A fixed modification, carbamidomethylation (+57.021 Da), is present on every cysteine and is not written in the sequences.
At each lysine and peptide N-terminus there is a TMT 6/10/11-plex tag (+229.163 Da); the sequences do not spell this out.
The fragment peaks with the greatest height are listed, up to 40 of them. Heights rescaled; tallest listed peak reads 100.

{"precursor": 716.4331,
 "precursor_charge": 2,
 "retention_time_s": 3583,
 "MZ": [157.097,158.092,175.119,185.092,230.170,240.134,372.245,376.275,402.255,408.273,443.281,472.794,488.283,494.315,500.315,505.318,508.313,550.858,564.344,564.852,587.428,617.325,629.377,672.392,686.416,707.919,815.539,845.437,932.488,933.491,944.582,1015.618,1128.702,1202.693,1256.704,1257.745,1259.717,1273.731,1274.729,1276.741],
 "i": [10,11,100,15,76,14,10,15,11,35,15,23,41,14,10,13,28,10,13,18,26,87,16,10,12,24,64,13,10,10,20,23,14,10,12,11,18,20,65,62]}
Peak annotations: 175.119 = y(1) | 488.283 = y(4) | 617.325 = y(5) | 845.437 = y(7) | 587.428 = b(1) | 815.539 = b(3) | 944.582 = b(4) | 472.794 = b(4)^2 | 1015.618 = b(5) | 508.313 = b(5)^2 | 1128.702 = b(6) | 564.852 = b(6)^2 | 1257.745 = b(7) | 629.377 = b(7)^2 | 158.092 = y(1)-NH3 | 707.919 = p-NH3^2 | 230.170 = cleaved tag
Interpretation: KIDEALER [very high]
Mods: only the fixed ones | Elemental formula: C57[13C]8H112N14[15N]2O19 | Theoretical neutral mass: 1430.8499 Da | Mass error: +1.2 ppm | Matched intensity: 59% | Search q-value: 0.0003 | From protein: Dystrophin (Dmd, P11531) | Protein positions: 2921-2928 | Precursor neutral mass: 1430.852 Da

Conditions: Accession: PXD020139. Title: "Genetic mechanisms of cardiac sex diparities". Organism: Mus musculus. Sample conditions: material: heart; mixed conditions: sexes and strains or genotypes in one TMT set; fraction: 3. Protease for the digest: trypsin. Acquisition: HCD on Q Exactive HF.